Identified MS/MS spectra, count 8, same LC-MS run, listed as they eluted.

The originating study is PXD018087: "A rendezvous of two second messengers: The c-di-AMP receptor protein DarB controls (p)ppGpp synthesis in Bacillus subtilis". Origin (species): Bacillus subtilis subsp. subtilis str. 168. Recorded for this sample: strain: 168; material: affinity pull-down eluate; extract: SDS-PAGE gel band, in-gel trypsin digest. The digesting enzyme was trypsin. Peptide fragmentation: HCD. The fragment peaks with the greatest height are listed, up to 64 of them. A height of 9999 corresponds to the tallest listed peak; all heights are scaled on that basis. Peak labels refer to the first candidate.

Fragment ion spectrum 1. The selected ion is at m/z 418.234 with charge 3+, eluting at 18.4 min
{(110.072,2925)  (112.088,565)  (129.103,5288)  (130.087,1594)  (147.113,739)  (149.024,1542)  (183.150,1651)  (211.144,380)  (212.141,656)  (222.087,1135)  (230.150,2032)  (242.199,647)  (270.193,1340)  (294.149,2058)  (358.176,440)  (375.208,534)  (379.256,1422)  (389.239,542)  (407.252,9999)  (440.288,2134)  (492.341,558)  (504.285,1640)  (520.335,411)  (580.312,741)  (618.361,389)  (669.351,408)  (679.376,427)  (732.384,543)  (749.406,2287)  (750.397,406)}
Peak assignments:
y1	147.113
y2	294.149
y4	504.285
b2	270.193
b3	407.252
b4	520.335
b6	749.406
b6^2	375.208
y1-H2O	129.103
y1-NH3	130.087
y2-CH4SO	230.150
y4-CH4SO	440.288
y6-H2O^2	358.176
b3-H2O	389.239
b6-NH3	732.384
a2	242.199
a3	379.256
a4	492.341
internal-PI-CO	183.150
internal-PI	211.144
Imm-H	110.072
Imm-R-NH3	112.088
Proposed sequence: RLHINDPIM(ox)K - firm, 99%
From protein: Cyclic di-AMP receptor B (darB, O31698); Residues: 96-105; Residues the ladder does not order: R1-L2, N5-D6, P7-I8

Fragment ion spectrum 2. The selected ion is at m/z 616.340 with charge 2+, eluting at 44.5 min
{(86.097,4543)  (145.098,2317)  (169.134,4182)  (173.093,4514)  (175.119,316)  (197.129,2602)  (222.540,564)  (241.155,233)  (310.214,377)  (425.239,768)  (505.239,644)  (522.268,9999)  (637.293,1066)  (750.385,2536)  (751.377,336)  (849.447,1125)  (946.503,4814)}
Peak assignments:
y1	175.119
y4	522.268
y5	637.293
y6	750.385
y7	849.447
y8	946.503
b2	173.093
y4-NH3	505.239
a2	145.098
internal-PV-CO	169.134
internal-PV	197.129
internal-IPV	310.214
internal-PVLD	425.239
Imm-L/I	86.097
Proposed sequence: TAIPVLDPSYR - firm, 99%
From protein: Cyclic di-AMP receptor B (darB, O31698); Residues: 46-56; Residues the ladder does not order: T1-A2, P8-Y10

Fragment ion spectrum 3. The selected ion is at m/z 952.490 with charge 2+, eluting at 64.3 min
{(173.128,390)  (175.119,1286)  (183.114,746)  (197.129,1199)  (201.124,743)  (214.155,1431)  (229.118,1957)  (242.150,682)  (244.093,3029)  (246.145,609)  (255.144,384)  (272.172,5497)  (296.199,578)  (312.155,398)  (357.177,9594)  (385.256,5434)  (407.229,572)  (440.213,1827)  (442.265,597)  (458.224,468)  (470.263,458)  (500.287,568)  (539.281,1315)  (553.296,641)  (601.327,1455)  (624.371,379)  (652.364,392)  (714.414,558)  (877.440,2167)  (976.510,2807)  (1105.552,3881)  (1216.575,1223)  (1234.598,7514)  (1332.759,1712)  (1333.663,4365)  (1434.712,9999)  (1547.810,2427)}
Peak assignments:
y1	175.119
y2	272.172
y3	385.256
y4	500.287
y5	601.327
y6	714.414
y7	877.440
y8	976.510
y9	1105.552
y10	1234.598
y11	1333.663
y12	1434.712
y13	1547.810
b2	229.118
b3	357.177
b4	470.263
y2-NH3	255.144
y10-H2O	1216.575
b5-H2O	553.296
b6-H2O	652.364
a2	201.124
a4	442.265
internal-QI-CO	214.155
internal-QI	242.150
internal-DQ	244.093
internal-DQIT	458.224
Proposed sequence: LDQITVEEVM(diox)LTDIPR - good, 90%
From protein: Cyclic di-AMP receptor B (darB, O31698); Residues: 81-96; Residues the ladder does not order: L1-D2

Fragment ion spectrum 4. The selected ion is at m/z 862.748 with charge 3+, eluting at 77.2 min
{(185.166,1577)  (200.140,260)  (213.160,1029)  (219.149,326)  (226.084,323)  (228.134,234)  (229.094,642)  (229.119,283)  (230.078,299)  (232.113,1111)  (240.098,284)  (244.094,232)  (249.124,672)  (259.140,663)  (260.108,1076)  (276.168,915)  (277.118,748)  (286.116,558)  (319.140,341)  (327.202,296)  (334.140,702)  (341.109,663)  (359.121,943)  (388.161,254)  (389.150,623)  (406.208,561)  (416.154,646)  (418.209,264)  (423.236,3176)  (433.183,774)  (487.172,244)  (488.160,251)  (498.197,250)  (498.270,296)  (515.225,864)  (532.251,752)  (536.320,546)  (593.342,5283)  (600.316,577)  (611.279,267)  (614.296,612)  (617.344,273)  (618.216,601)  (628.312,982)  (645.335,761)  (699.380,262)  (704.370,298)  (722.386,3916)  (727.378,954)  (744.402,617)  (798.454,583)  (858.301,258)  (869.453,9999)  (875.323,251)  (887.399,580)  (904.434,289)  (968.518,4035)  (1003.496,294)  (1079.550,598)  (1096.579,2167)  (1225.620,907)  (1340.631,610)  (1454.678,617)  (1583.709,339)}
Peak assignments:
y2	276.168
y3	423.236
y4	536.320
y5	593.342
y6	722.386
y7	869.453
y8	968.518
y9	1096.579
y10	1225.620
y11	1340.631
y12	1454.678
y13	1583.709
b2	213.160
b3	327.202
b5	498.270
b6	645.335
b7	744.402
b8	904.434
b9	1003.496
y2-NH3	259.140
y3-NH3	406.208
y6-H2O	704.370
y9-NH3	1079.550
b6-NH3	628.312
b7-NH3	727.378
b8-NH3	887.399
a2	185.166
a6	617.344
internal-IN-CO	200.140
internal-EN-H2O	226.084
internal-IN	228.134
internal-NN	229.094
internal-VE	229.119
internal-ND	230.078
internal-VC(cam)-CO	232.113
internal-EN	244.094
internal-FT	249.124
internal-VC(cam)	260.108
internal-FE	277.118
internal-NNG	286.116
internal-NGF	319.140
internal-FEG	334.140
internal-END-H2O	341.109
internal-END	359.121
internal-C(cam)VE	389.150
internal-NGFV	418.209
internal-NNGF	433.183
internal-ENDE	488.160
Proposed sequence: VINNGFVC(cam)VENDEQVFEGIFTR - firm, 99%
From protein: Cyclic di-AMP receptor B (darB, O31698); Residues: 110-131; Residues the ladder does not order: V1-I2, N4-G5, T21-R22

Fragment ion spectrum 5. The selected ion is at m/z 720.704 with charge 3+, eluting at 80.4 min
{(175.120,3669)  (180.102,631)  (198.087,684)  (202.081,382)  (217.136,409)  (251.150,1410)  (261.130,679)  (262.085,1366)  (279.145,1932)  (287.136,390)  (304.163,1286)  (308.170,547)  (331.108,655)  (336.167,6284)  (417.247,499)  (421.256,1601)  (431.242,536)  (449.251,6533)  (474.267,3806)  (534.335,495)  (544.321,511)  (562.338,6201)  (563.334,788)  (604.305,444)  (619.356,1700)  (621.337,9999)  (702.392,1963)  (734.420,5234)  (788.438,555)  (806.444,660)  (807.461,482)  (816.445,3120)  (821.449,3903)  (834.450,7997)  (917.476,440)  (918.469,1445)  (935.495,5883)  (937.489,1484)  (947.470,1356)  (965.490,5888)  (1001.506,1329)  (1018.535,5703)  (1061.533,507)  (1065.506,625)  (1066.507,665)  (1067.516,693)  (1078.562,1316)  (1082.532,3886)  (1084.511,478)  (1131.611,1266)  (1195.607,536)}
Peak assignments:
y1	175.120
y2	304.163
y3	417.247
y4	474.267
y5	621.337
y6	734.420
y7	821.449
y8	935.495
y9	1082.532
y10	1195.607
b2	279.145
b3	336.167
b4	449.251
b5	562.338
b6	619.356
b8	834.450
b9	965.490
b10	1078.562
y2-NH3	287.136
y5-NH3	604.305
y8-H2O	917.476
y8-NH3	918.469
y9-CH4SO	1018.535
y9-NH3	1065.506
y10-CH4SO	1131.611
y18-NH3^2	1001.506
b4-H2O	431.242
b5-H2O	544.321
b7-H2O	702.392
b8-H2O	816.445
b9-H2O	947.470
b10-NH3	1061.533
a2	251.150
a3	308.170
a4	421.256
a9	937.489
internal-NS	202.081
internal-IM(ox)	261.130
internal-M(ox)N	262.085
y9-NH3+i	1066.507
y9-NH3+2i	1067.516
Proposed sequence: (fo)-LHGLIGTNMIM(ox)NSIFGLER - good, 90%
From protein: Cyclic di-AMP receptor B (darB, O31698); Residues: 57-75; Residues the ladder does not order: L1-H2, T7-N8

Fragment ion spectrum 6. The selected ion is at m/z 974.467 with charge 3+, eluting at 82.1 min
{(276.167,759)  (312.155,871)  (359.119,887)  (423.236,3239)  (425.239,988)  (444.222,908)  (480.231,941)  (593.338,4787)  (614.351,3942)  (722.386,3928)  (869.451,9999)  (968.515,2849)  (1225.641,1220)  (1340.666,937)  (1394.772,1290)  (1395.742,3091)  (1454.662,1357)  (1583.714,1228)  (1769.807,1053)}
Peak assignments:
y2	276.167
y3	423.236
y5	593.338
y6	722.386
y7	869.451
y8	968.515
y10	1225.641
y11	1340.666
y12	1454.662
y13	1583.714
internal-END	359.119
Proposed sequence: FGMVINNGFVC(cam)VENDEQVFEGIFTR - good, 90%
From protein: Cyclic di-AMP receptor B (darB, O31698); Residues: 107-131; Residues the ladder does not order: F1-V12, E16-Q17, G21-I22, T24-R25

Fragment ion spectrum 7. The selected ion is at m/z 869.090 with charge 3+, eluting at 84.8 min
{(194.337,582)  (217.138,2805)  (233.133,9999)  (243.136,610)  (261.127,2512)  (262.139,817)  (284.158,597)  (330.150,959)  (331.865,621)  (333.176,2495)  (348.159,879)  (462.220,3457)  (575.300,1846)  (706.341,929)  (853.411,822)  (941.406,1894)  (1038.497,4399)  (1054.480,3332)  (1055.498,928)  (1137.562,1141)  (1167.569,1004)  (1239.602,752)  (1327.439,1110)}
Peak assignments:
y2	262.139
y3	333.176
y4	462.220
y5	575.300
y6	706.341
y7	853.411
y9	1038.497
y10	1137.562
b2	261.127
b3	348.159
b8	941.406
b9	1054.480
b10	1167.569
b3-CH4SO	284.158
b3-H2O	330.150
a2	233.133
internal-LE	243.136
Proposed sequence: M(ox)ISLQSDQLLEATVGQFMIEADK, carrying a sodium ion in place of a proton (+21.982 Da) at an undetermined site - good, 90%
From protein: Cyclic di-AMP receptor B (darB, O31698); Residues: 1-23

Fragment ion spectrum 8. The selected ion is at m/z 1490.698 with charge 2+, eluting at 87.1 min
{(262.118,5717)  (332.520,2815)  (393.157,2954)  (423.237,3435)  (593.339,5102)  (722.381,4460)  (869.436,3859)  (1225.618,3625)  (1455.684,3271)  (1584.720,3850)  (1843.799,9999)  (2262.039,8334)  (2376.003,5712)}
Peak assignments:
y3	423.237
y5	593.339
y6	722.381
y7	869.436
y10	1225.618
y12	1455.684
y13	1584.720
y15	1843.799
b3	262.118
b4	393.157
Proposed sequence: GFGMVINNGFVC(cam)VEN(deam)DEQVFEGIFTR isolated at M+1 - good, 90%
From protein: Cyclic di-AMP receptor B (darB, O31698); Residues: 106-131; Residues the ladder does not order: G1-G3, V5-V11, C12-V13, N15-D16, E17-V19, G22-I23, F24-R26